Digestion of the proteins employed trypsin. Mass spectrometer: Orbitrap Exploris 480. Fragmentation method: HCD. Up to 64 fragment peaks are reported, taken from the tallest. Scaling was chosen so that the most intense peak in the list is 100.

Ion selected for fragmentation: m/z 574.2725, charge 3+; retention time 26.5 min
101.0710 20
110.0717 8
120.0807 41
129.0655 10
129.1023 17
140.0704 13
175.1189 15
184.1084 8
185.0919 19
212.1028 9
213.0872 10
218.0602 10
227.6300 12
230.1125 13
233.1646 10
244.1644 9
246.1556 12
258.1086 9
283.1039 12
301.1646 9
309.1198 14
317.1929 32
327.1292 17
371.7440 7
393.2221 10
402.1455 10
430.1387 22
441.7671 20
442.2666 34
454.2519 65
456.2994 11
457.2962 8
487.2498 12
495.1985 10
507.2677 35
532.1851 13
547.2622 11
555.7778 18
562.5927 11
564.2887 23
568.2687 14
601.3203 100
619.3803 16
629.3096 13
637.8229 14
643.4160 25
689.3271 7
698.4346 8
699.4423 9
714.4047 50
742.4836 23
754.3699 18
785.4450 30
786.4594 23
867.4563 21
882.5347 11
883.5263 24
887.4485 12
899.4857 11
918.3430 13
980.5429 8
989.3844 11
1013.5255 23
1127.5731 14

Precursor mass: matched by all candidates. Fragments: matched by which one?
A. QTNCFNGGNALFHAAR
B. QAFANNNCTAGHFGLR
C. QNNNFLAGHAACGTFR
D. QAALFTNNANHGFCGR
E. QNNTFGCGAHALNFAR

A

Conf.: 99%
Interpreted peaks: [(175.1189, "y1+"), (246.1556, "y2+"), (317.1929, "y3+"), (454.2519, "y4+"), (227.6300, "y4++"), (601.3203, "y5+"), (301.1646, "y5++"), (714.4047, "y6+"), (785.4450, "y7+"), (393.2221, "y7++"), (899.4857, "y8+"), (1013.5255, "y10+"), (507.2677, "y10++"), (1127.5731, "y11+"), (564.2887, "y11++"), (637.8229, "y12++"), (689.3271, "y13++"), (230.1125, "b2+"), (555.7778, "y11-NH3++"), (629.3096, "y12-NH3++"), (212.1028, "b2-H2O+"), (213.0872, "b2-NH3+"), (327.1292, "b3-NH3+"), (430.1387, "b4-NH3+"), (989.3844, "b10-H2O+"), (101.0710, "a1+"), (568.2687, "precursor-H2O+++"), (218.0602, "int. NC"), (110.0717, "H immonium"), (120.0807, "F immonium")]